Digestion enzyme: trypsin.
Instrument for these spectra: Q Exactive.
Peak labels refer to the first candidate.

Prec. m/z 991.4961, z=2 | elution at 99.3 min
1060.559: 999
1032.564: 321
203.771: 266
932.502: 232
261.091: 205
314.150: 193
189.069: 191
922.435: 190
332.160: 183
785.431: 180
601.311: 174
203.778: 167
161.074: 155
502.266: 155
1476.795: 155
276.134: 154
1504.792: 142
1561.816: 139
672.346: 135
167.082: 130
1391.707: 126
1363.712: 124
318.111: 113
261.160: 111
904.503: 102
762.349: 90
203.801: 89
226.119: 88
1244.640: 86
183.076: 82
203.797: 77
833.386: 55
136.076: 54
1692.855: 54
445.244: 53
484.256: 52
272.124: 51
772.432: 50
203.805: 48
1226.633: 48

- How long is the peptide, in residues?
  Residues: 18.

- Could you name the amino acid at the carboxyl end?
  A = alanine.

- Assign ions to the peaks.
  1060.559 is b9+, 1032.564 is a9+, 932.502 is b8+, 261.091 is int. ME, 314.150 is int. PSF-H2O, 189.069 is int. GM, 922.435 is y9+, 332.160 is int. PSF, 785.431 is b7+, 601.311 is b5+, 161.074 is int. GM-CO, 502.266 is int. PSFLG, 1476.795 is a13+, 276.134 is int. FQ, 1504.792 is b13+, 1561.816 is b14+, 672.346 is b6+, 1391.707 is b12+, 1363.712 is a12+, 318.111 is int. GME, 261.160 is int. LF, 904.503 is a8+, 226.119 is int. QP, 1244.640 is b11+, 1692.855 is b15+, 445.244 is int. PSFL, 272.124 is y3-H2O+, 1226.633 is b11-H2O+

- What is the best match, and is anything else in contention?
  FRAPEALFQPSFLGMEAA
Confidence: confident
Alternative assignments: none close

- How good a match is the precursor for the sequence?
  Theoretical m/z 991.4957; mass error +0.4 ppm.